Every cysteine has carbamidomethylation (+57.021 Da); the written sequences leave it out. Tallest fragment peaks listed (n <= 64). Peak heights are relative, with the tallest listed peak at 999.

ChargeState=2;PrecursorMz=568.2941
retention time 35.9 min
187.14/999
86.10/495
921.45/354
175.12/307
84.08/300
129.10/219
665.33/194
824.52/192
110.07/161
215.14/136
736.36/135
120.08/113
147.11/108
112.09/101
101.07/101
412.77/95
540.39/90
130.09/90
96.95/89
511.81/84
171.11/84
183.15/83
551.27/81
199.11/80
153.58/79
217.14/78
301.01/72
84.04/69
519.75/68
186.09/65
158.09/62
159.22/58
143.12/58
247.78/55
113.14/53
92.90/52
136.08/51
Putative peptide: TLGGAAGGFTAGR (fairly confident, 90%)
Modified residues: none; Chemical formula: C48H78N16O16; Monoisotopic mass: 1134.5782 Da; Error: -4.0 ppm; Intensity explained: 56%; Source protein: 2-amino-3-ketobutyrate coenzyme A ligase (kbl, A0A0K2GJ14); Protein positions: 243-255; Precursor neutral mass: 1134.574 Da
Marked peaks: 86.10 is Imm-L/I, 112.09 is Imm-R-NH3, 120.08 is Imm-F, 143.12 is internal-LG-CO, 158.09 is y1-NH3, 171.11 is internal-LG, 175.12 is y1, 186.09 is internal-GGA, 187.14 is a2, 215.14 is b2, 665.33 is y7, 736.36 is y8, 921.45 is y11

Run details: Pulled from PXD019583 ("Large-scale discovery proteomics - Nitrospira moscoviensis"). organism=Nitrospira moscoviensis. Conditions of this sample: run type: fraction series; strain: M-1; genome: NZ_CP011801.1; material: cells; medium: NOB mineral salts medium with nitrite; setting: membrane bioreactor, steady state; extract: soluble protein fraction, high pH reversed-phase fractionated; fraction: high pH fraction 5. Protease used: trypsin. Mass spectrometer used: Q Exactive.